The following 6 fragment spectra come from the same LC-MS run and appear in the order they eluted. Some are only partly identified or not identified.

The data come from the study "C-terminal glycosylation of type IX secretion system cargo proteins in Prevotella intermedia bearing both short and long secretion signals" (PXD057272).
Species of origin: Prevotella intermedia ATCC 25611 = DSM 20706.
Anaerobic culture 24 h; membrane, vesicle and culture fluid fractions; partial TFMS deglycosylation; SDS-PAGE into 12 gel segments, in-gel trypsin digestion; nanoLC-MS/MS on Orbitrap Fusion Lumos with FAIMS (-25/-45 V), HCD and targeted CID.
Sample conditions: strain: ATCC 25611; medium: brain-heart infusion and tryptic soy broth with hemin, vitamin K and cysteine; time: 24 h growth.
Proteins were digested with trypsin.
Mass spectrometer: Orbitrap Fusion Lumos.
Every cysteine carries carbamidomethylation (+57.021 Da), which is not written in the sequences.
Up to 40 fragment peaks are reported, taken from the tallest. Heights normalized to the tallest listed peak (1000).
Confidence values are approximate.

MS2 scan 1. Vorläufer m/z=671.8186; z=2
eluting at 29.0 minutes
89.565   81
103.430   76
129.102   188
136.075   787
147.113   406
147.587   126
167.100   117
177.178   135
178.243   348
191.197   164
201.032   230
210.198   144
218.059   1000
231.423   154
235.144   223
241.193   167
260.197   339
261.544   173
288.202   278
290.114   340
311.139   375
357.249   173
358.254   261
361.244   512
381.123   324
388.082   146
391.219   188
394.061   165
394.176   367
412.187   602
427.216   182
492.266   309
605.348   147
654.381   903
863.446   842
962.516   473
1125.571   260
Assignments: 129.102: y1-H2O, 136.075: Y immonium, 147.113: y1, 218.059: b2, 381.123: b3, 391.219: y3, 492.266: y4, 605.348: y5, 863.446: y8, 962.516: y9, 1125.571: y10
Suggested sequence: GCYVGNSLTTE(me)K - strong, 90%
PTMs: methylation on E11; Monoisotopic mass: 1341.6235 Da; Bonds covered: 7 of 11; Residues whose order the peaks leave open: G1-C2, G5-S7, T10-E11

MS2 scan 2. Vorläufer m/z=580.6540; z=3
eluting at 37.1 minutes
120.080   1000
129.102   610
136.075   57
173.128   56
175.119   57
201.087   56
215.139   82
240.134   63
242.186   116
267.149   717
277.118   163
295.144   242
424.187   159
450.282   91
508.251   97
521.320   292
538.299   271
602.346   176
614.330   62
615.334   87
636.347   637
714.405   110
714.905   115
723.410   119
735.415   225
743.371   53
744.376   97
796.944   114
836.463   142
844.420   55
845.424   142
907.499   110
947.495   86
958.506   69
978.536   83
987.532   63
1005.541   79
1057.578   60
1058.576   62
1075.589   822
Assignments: no ion series assigned
Suggested sequence: no reliable match

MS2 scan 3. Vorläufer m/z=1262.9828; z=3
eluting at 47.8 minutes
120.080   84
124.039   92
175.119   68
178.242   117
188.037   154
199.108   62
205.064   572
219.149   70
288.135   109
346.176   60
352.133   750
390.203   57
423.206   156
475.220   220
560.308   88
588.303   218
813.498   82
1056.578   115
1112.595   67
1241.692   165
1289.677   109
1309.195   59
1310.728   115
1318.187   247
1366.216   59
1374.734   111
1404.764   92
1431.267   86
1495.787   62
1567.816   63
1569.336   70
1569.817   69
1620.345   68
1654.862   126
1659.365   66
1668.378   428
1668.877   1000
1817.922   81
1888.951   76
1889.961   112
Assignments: 120.080: F immonium, 175.119: y1, 199.108: internal PT, 205.064: b2, 288.135: b3-CH4SO, 346.176: internal PTF, 352.133: b3, 390.203: internal FEI, 475.220: internal PTFE, 588.303: internal PTFEI, 813.498: y7, 1056.578: y9, 1241.692: y11, 1289.677: y22^2+, 1309.195: y23-H2O^2+, 1318.187: y23^2+, 1366.216: y24-NH3^2+, 1374.734: y24^2+, 1404.764: y12, 1431.267: y25^2+, 1495.787: y26^2+, 1567.816: y13, 1569.336: y27^2+, 1654.862: y14, 1659.365: y29-H2O^2+, 1668.378: y29^2+, 1668.877: y29^2+ isotope, 1817.922: y15, 1888.951: y16, 1889.961: y16 isotope
Suggested sequence: GM(ox)FVPTFEIIGPIKVDHAYSYYGKNENVAQLLR selected as M+1 - very strong, 99%
PTMs: oxidation on M2; Monoisotopic mass: 3784.9287 Da; Bonds covered: 18 of 32; Residues whose order the peaks leave open: G1-M2, P5-T6, P12-H17, G23-K24, N25-E26, N27-L32

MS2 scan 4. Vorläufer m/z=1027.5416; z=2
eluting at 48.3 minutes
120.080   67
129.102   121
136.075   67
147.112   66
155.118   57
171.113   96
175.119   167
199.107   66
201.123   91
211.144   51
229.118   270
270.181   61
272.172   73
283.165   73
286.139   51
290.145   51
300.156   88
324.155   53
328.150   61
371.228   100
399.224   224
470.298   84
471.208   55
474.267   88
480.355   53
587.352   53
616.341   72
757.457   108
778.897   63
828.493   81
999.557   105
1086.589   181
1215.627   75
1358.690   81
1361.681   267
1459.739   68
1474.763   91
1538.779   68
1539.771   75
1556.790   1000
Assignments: 171.113: internal LG, 175.119: y1, 199.107: internal PT, 201.123: a2, 229.118: b2, 270.181: internal LGV, 290.145: y2, 300.156: internal ELG, 371.228: a4, 399.224: b4, 471.208: internal PTE(me)E, 474.267: y4, 587.352: y5, 757.457: y7, 778.897: y15^2+, 828.493: y8, 999.557: y10, 1086.589: y11, 1215.627: y12, 1358.690: y13, 1459.739: y14, 1538.779: y15-H2O, 1539.771: y15-NH3, 1556.790: y15
Suggested sequence: VELGVPTE(me)ESGNAGLLAIDR - strong, 85% or something else - very weak, 15%
PTMs: methylation on E8; Monoisotopic mass: 2053.0691 Da; Bonds covered: 14 of 19; Residues whose order the peaks leave open: V1-E2, L3-G4, G11-N12, G14-L15, A17-I18

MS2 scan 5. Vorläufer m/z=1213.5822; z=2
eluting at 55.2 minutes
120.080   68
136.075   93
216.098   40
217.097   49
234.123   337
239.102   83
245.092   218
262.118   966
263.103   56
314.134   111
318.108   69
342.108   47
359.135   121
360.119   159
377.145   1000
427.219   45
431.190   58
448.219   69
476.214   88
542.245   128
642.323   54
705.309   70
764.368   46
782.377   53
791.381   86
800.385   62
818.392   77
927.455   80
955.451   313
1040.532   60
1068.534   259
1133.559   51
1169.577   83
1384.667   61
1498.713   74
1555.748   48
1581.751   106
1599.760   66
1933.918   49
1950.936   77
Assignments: 120.080: F immonium, 136.075: Y immonium, 216.098: internal TN, 234.123: a2, 239.102: y2, 245.092: b2-NH3, 262.118: b2, 263.103: internal FD, 314.134: internal PTD, 359.135: b3-H2O, 360.119: b3-NH3, 377.145: b3, 427.219: internal PTDL, 431.190: internal TTNN, 448.219: a4, 476.214: b4, 542.245: internal PTDLD, 705.309: internal PTDLDY, 927.455: y16^2+, 1133.559: y10, 1933.918: y17-NH3, 1950.936: y17
Suggested sequence: NFDVPTDLDYLHITTNNTIYG - strong, 90%
PTMs: none; Monoisotopic mass: 2425.1438 Da; Bonds covered: 6 of 20; From protein: Phosphoserine aminotransferase (serC, A0A2D3L5L3); Residues: 130-150; Residues whose order the peaks leave open: N1-F2, T6-L11, H12-I19, Y20-G21

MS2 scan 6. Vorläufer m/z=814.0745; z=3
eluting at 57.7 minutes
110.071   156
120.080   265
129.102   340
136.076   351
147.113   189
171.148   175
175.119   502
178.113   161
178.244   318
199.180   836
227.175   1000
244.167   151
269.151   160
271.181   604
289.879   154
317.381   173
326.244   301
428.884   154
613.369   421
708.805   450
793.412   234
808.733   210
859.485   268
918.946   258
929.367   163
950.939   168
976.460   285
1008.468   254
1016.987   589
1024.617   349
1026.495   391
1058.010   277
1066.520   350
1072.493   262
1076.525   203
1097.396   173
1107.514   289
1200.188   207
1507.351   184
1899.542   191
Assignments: 120.080: F immonium, 175.119: y1, 199.180: a2, 227.175: b2, 326.244: b3, 613.369: y5, 918.946: y17-CH4SO^2+, 950.939: y17^2+, 976.460: y18-CH4SO^2+, 1008.468: y18^2+, 1024.617: y9, 1058.010: y19^2+, 1107.514: y20^2+
Suggested sequence: LIVVDGVFSM(ox)EGDLANLPEIVR plus a calcium ion in place of two protons (+37.947 Da), site not determined - weak, 40% or something else - weak, 60%